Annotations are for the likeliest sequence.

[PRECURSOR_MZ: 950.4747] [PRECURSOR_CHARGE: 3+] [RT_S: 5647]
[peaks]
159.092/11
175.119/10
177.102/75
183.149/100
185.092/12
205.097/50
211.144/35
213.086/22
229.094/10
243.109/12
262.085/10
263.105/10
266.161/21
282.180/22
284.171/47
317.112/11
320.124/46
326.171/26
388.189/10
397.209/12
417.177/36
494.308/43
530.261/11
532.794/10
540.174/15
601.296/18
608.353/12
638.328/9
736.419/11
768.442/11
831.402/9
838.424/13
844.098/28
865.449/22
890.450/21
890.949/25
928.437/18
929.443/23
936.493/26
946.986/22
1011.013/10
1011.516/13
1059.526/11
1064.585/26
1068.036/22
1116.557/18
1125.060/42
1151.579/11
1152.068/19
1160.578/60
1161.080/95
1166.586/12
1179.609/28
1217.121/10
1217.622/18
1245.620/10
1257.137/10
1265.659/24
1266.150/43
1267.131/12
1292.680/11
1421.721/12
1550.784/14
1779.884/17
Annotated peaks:
* 284.171 = y2
* 494.308 = y4
* 608.353 = y5
* 736.419 = y6
* 865.449 = y7
* 936.493 = y8
* 1064.585 = y9
* 532.794 = y9++
* 1179.609 = y10
* 1292.680 = y11
* 1421.721 = y12
* 1550.784 = y13
* 1779.884 = y15
* 890.450 = y15++
* 946.986 = y16++
* 1011.013 = y17++
* 1068.036 = y18++
* 1125.060 = y19++
* 1160.578 = y20++
* 1217.121 = y21++
* 1265.659 = y22++
* 844.098 = y22+++
* 205.097 = b2
* 320.124 = b3
* 417.177 = b4
* 530.261 = b5
* 601.296 = b6
* 266.161 = y2-H2O
* 831.402 = y14-NH3++
* 1059.526 = y18-NH3++
* 1116.557 = y19-NH3++
* 1151.579 = y20-H2O++
* 1152.068 = y20-NH3++
* 1257.137 = y22-NH3++
* 177.102 = a2
* 183.149 = int(PI-CO)
* 185.092 = int(DP-CO)
* 211.144 = int(PI)
* 213.086 = int(DP)
* 229.094 = int(NN)
* 243.109 = int(NQ)
* 263.105 = int(FD)
* 282.180 = int(PIA)
* 326.171 = int(DPI)
* 397.209 = int(DPIA)
* 638.328 = int(PIANNQ)
* 890.949 = y15++ isotope
* 1011.516 = y17++ isotope
* 1161.080 = y20++ isotope
* 1217.622 = y21++ isotope
* 1266.150 = y22++ isotope
Rank 1: GFDPIANNQLTQEEIDKAEQNPLHK
How sure: high, 99%
Calculated mass: 2848.3991 Da; Error: +1.1 ppm; Matched intensity: 89%; Backbone bonds with an ion: 20 of 24; Taxon: Ruegeria pomeroyi; Observed mass: 2848.402 Da

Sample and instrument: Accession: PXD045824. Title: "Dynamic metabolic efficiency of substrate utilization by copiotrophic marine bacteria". Species in the dataset: Alteromonas macleodii and Ruegeria pomeroyi DSS-3. The sample: strain: DSS-3; material: cells; medium: glucose + acetate. Digestion: trypsin. Measured on Orbitrap Fusion.